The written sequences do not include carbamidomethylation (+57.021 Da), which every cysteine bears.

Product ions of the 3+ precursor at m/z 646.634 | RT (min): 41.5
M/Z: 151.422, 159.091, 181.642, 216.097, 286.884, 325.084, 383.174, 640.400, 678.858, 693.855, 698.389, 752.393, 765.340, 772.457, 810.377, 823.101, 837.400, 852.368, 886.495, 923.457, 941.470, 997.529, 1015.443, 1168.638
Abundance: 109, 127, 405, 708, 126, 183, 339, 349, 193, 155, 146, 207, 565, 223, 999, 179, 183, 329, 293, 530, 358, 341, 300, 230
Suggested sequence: FRVEYDIYSPEDNYK [probable]
Chemical formula: C89H124N20O29 | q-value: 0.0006 | Species: Saccharomyces cerevisiae | Measured neutral mass: 1936.880 Da | Order taken from the database: F1-D6, P10-K15
Fragment matches:
ion	m/z
y6+	765.340
y6++	383.174
y7+	852.368
y8+	1015.443
b6+	810.377
b7+	923.457

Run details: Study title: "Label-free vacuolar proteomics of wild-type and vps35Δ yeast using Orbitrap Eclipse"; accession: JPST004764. The specimen is from Saccharomyces cerevisiae. Recorded for this sample: strain: BY4741; material: isolated vacuoles; genotype: vps35 deletion; time: stationary phase. Proteolysis was carried out with trypsin. The spectra come from Orbitrap Eclipse, and fragmentation was by HCD.